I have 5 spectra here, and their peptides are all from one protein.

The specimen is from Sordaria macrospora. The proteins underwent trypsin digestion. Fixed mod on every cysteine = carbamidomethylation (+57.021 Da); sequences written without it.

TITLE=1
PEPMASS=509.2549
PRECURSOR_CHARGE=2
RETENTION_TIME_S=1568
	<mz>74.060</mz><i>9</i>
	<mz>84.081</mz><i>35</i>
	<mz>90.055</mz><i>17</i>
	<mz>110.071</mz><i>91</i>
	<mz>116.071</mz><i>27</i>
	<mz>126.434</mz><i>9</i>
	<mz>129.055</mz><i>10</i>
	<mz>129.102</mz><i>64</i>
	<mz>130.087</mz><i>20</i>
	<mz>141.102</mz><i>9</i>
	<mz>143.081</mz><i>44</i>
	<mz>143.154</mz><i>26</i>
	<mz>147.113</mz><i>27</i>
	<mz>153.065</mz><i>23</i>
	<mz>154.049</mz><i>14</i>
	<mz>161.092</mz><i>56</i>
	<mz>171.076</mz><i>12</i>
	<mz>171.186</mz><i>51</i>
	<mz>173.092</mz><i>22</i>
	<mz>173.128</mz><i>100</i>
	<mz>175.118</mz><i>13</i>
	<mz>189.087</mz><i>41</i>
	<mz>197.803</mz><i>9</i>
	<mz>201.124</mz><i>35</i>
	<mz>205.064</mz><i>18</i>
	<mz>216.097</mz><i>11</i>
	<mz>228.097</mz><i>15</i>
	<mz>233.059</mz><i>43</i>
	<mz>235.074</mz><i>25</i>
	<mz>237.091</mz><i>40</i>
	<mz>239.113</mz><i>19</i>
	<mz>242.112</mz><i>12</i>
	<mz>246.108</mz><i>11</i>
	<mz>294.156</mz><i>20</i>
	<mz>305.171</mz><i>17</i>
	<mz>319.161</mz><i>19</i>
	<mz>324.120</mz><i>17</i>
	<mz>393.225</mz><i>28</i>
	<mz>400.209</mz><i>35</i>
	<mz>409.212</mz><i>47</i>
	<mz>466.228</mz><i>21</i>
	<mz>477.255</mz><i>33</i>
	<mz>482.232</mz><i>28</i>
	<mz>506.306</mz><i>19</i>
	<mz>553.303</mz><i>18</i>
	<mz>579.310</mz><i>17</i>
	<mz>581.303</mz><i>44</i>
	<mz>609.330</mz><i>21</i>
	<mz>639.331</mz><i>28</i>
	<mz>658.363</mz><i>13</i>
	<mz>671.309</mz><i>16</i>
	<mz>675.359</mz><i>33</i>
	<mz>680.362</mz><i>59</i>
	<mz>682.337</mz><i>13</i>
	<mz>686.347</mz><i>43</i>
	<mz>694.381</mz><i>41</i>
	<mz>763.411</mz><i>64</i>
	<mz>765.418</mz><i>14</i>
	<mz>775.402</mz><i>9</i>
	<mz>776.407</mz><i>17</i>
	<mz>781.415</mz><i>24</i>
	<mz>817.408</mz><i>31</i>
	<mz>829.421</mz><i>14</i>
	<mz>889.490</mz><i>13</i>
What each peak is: y1 +A at 90.06, y2 +M(+15.99) at 237.09, y3 +S at 324.12, y8 at 829.42, b2 +ST at 189.09, b3 +G at 246.11, b5 +VH at 482.23, b6 +V at 581.30, b7 +L at 694.38, b8 +S at 781.42, y2-CH4SO at 173.09, y6-CH4SO at 609.33, y8-CH4SO at 765.42, b2-H2O at 171.08, b3-H2O at 228.10, b8-H2O at 763.41, a2 at 161.09, precursor-CH4SO 2+ at 477.26, int(GVH) at 294.16, int(GVHV) at 393.23, imm. T at 74.06, imm. H at 110.07
Putative IDs:
- STGVHVLSM(+15.99)A (0.99)

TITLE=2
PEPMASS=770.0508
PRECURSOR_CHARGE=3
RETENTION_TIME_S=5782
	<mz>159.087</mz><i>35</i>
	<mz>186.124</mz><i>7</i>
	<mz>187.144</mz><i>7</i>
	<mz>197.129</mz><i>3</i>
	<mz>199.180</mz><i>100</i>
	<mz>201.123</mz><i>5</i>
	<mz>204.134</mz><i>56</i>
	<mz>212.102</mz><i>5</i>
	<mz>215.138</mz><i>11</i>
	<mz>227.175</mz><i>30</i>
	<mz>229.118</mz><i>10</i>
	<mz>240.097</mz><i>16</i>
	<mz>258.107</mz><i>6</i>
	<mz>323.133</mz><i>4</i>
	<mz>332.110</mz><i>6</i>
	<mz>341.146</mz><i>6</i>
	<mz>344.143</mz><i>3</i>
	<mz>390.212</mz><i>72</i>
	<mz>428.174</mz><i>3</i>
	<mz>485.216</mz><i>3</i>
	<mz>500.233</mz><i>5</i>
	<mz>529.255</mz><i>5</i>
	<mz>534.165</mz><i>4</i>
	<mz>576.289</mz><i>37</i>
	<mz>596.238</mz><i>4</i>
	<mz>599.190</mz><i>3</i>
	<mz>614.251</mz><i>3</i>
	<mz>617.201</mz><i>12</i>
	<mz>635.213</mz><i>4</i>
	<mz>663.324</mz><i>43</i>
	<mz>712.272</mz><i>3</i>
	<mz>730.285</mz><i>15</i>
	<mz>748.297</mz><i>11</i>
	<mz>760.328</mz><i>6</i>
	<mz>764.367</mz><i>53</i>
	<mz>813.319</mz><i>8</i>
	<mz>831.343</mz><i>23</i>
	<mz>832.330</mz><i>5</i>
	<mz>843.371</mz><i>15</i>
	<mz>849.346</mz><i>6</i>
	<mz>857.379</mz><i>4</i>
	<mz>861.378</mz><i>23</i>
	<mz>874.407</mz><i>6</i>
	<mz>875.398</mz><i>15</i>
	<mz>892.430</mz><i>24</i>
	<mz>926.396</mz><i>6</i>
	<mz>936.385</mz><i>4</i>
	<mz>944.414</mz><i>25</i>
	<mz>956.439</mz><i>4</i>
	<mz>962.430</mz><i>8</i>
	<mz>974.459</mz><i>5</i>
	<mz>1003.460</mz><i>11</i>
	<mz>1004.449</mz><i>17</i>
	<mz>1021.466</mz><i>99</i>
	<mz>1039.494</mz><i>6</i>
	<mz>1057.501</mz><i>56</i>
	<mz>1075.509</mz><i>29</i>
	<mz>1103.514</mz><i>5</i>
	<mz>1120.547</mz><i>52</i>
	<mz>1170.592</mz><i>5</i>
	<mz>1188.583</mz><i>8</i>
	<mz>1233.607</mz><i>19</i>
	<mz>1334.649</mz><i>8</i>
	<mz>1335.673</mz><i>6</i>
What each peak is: y2 +GK at 204.13, y3 +W at 390.21, y4 +W at 576.29, y5 +S at 663.32, y6 +T at 764.37, y7 +Q at 892.43, y8 +E at 1021.47, y9 +V at 1120.55, y10 +L at 1233.61, y11 +T at 1334.65, b2 +LI at 227.18, b7 at 760.33, b8 +T at 861.38, b9 +L at 974.46, b10 +T at 1075.51, b11 +L at 1188.58, y2-H2O at 186.12, y7-H2O at 874.41, y7-NH3 at 875.40, y8-H2O at 1003.46, y8-NH3 at 1004.45, y9-NH3 at 1103.51, b8-H2O at 843.37, b9-H2O at 956.44, b10-H2O at 1057.50, b11-H2O at 1170.59, a2 at 199.18, int(TL-CO) at 187.14, int(TL-H2O) at 197.13, int(IN(+0.98)-CO) at 201.12, int(TL) at 215.14, int(IN(+0.98)) at 229.12, int(EQ-H2O) at 240.10, int(EQ) at 258.11, int(IN(+0.98)D) at 344.14
Putative IDs:
- LIN(+0.98)DTSDTLTLVEQTSWWGK (0.90)

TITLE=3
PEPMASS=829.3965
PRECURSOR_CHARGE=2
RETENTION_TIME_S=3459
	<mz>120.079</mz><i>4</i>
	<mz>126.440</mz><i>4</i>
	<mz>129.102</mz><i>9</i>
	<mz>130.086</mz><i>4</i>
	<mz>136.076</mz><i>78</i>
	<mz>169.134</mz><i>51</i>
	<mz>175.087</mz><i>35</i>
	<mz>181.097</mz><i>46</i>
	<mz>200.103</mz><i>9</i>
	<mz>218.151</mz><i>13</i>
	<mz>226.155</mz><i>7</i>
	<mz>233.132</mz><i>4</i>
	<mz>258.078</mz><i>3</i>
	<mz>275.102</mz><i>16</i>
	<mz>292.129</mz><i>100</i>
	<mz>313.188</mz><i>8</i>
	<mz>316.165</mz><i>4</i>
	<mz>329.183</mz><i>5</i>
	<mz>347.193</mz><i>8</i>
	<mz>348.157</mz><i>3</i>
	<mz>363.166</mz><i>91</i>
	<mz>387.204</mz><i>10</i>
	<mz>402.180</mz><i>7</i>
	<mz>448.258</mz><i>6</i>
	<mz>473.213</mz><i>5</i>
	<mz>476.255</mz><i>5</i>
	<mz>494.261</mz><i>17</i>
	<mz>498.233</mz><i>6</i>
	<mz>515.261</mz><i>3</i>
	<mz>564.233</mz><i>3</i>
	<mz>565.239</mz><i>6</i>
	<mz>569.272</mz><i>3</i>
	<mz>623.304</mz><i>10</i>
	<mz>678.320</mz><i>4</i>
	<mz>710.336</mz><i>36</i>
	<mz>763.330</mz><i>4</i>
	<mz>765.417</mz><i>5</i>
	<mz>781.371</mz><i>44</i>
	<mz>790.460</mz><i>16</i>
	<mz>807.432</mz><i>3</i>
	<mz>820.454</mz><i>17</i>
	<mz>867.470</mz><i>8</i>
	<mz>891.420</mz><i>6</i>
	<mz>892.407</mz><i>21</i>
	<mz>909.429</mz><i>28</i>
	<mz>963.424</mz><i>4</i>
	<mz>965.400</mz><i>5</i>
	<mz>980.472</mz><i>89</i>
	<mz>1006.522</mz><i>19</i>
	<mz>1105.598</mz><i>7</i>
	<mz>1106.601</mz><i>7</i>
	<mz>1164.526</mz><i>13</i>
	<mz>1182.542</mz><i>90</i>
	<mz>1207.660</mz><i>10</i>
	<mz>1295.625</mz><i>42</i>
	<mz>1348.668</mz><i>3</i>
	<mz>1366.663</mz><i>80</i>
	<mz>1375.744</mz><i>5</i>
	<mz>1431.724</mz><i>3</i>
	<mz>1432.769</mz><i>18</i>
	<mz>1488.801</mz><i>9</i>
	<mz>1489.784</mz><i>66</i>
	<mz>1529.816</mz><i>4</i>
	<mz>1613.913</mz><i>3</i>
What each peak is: y2 +AK at 218.15, y3 +E at 347.19, y4 +F at 494.26, y5 +E at 623.30, y6 +S at 710.34, y7 +A at 781.37, y8 +Q at 909.43, y9 +A at 980.47, y10 +W(+15.99) at 1182.54, y11 +L at 1295.63, y12 +A at 1366.66, b2 +YQ at 292.13, b3 +A at 363.17, b4 +L at 476.26, b5 +W(+15.99) at 678.32, b10 at 1164.53, y1-H2O at 129.10, y1-NH3 at 130.09, y3-H2O at 329.18, y8-H2O at 891.42, y8-NH3 at 892.41, b2-NH3 at 275.10, a4 at 448.26, int(QA) at 200.10, int(QAL) at 313.19, int(LW(+15.99)) at 316.17, int(FEA) at 348.16, int(ALW(+15.99)) at 387.20, int(W(+15.99)AQ) at 402.18, int(W(+15.99)AQA) at 473.21, int(QALW(+15.99)) at 515.26, imm. F at 120.08, imm. Y at 136.08
Putative IDs:
- YQALW(+15.99)AQASEFEAK (0.90)

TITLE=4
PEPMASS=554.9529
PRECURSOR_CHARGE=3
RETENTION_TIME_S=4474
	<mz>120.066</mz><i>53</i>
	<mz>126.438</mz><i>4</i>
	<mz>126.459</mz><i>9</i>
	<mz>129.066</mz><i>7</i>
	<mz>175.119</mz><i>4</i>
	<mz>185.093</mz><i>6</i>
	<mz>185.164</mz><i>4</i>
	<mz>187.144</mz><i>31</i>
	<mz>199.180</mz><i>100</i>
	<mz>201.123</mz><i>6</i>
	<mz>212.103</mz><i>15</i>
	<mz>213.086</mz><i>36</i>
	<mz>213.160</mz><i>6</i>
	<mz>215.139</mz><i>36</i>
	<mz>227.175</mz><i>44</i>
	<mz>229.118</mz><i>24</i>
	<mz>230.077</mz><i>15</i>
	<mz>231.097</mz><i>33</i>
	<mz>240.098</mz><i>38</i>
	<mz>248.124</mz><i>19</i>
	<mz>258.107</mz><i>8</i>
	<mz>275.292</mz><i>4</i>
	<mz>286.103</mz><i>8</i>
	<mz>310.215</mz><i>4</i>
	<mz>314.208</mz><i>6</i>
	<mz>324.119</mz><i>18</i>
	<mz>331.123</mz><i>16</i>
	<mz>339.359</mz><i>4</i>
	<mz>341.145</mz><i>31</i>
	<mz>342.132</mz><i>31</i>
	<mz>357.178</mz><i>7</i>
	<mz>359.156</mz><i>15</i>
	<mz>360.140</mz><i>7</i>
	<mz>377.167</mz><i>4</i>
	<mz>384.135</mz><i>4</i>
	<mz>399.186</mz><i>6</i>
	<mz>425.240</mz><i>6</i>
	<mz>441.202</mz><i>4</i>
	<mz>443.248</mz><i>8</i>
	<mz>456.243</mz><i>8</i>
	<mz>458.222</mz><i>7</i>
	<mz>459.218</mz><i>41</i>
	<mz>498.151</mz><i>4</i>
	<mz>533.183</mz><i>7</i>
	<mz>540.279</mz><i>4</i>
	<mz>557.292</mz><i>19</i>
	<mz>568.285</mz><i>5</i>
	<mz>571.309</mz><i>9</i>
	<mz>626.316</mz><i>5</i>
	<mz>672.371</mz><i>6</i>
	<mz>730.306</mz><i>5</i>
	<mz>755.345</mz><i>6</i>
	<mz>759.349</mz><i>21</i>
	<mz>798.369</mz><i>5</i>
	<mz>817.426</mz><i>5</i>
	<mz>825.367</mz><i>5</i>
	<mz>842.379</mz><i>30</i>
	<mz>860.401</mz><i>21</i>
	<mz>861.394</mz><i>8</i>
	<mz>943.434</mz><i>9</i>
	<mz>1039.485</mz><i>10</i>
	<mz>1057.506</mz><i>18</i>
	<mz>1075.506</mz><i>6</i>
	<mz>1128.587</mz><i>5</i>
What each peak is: y1 +T at 120.07, y2 +Q at 248.12, y3 +E at 377.17, b2 +LI at 227.18, b4 +ND at 456.24, b5 +T at 557.29, b7 +SD at 759.35, b8 +T at 860.40, y2-NH3 at 231.10, y3-H2O at 359.16, y3-NH3 at 360.14, y4-H2O at 458.22, y5-H2O at 571.31, b6-H2O at 626.32, b10-NH3 at 1057.51, a2 at 199.18, int(LV-CO) at 185.16, int(TL-CO) at 187.14, int(VE-CO) at 201.12, int(LV) at 213.16, int(TL) at 215.14, int(VE) at 229.12, int(ND) at 230.08, int(EQ-H2O) at 240.10, int(EQ) at 258.11, int(TLV) at 314.21, int(NDT) at 331.12, int(VEQ) at 357.18, int(TLVE) at 443.25
Putative IDs:
- LINDTSDTLTLVEQT (0.99)

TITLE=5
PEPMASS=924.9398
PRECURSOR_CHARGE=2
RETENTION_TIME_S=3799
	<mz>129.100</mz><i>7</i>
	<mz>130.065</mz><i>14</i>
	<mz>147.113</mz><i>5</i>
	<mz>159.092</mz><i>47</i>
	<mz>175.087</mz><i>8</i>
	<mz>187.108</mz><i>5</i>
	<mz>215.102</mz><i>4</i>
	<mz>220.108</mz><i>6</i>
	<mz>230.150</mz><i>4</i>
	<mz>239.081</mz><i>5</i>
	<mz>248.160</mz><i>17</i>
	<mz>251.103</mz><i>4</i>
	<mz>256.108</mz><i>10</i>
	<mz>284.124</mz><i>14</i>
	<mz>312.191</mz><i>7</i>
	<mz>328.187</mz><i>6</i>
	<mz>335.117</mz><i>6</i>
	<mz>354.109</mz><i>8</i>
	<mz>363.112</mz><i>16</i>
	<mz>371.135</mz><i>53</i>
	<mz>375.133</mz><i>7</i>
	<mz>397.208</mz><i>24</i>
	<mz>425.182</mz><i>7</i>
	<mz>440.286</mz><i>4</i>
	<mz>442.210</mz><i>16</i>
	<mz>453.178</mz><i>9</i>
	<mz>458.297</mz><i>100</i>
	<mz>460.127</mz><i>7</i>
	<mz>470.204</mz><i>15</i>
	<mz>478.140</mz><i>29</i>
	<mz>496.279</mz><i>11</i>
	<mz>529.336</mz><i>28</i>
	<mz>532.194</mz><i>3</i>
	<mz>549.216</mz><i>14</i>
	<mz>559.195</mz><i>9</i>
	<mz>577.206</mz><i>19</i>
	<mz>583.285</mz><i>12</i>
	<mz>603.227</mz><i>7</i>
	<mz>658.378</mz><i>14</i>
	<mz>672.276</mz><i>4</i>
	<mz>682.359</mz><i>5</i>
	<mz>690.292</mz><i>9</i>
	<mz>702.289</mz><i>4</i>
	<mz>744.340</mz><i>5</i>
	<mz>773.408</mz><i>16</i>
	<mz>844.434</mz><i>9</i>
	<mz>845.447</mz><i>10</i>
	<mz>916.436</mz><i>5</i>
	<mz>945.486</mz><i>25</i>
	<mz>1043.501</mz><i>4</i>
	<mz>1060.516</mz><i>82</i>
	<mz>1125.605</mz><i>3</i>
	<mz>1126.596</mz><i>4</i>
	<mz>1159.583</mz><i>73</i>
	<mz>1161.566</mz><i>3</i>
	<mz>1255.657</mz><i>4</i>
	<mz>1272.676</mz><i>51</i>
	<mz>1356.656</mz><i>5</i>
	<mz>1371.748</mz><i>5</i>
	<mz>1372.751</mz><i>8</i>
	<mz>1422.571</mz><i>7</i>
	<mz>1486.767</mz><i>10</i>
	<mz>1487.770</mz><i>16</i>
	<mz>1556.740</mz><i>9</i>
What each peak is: y1 +K at 147.11, y2 +T at 248.16, y4 +PL at 458.30, y5 +A at 529.34, y6 +E at 658.38, y7 +D at 773.41, y8 +A at 844.43, y9 +T at 945.49, y10 +D at 1060.52, y11 +V at 1159.58, y12 +L at 1272.68, y13 +V at 1371.75, y14 +D at 1486.77, b2 +W(+15.99)C at 363.11, b3 +D at 478.14, b4 +V at 577.21, b5 +L at 690.29, y2-H2O at 230.15, y4-H2O at 440.29, b3-H2O at 460.13, b4-H2O at 559.20, b5-H2O at 672.28, a1 at 175.09, a2 at 335.12, a4 at 549.22, int(DV-CO) at 187.11, int(DV) at 215.10, int(PLT) at 312.19, int(DVL) at 328.19, int(CDV) at 375.13, imm. W at 159.09, y13 isotope at 1372.75, y14 isotope at 1487.77
Putative IDs:
- W(+15.99)CDVLVDTADEAPLTK (0.90)

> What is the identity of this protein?
Fruit body lectin homologue (tap1, Q50IV4).

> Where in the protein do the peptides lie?
LINDTSDTLTLVEQT (9-23), LINDTSDTLTLVEQTSWWGK (9-28), STGVHVLSMA (37-46), WCDVLVDTADEAPLTK (76-91), YQALWAQASEFEAK (104-117).

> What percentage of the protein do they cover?
Together they cover 60 out of 143 residues (42%).